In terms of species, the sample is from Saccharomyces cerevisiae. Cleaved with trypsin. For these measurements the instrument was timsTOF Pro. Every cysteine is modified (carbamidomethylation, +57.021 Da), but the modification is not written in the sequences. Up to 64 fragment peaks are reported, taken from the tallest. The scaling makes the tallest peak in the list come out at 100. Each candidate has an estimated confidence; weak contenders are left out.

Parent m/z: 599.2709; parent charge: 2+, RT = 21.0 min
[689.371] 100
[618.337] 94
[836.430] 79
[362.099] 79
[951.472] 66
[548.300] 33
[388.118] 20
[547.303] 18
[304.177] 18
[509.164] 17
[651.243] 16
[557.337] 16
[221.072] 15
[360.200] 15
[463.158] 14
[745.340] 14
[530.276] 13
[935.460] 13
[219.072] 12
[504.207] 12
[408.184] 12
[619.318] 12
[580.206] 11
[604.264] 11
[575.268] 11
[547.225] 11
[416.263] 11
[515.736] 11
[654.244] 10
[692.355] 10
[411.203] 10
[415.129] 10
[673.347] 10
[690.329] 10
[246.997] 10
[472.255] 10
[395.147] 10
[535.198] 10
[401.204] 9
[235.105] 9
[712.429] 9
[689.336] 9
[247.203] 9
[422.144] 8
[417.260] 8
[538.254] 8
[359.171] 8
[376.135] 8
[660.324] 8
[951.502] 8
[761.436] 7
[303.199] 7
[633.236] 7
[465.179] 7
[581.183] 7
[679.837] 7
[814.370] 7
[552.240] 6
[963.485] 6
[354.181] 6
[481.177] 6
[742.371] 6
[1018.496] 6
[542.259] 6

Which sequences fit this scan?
{"DMDFAAMLQR": 0.99}

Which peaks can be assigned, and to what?
- 416.263: y3
- 547.303: y4
- 618.337: y5
- 689.371: y6
- 836.430: y7
- 951.472: y8
- 362.099: b3
- 509.164: b4
- 580.206: b5
- 651.243: b6
- 530.276: y4-NH3
- 633.236: b6-H2O
- 481.177: a4
- 465.179: int(MDFA)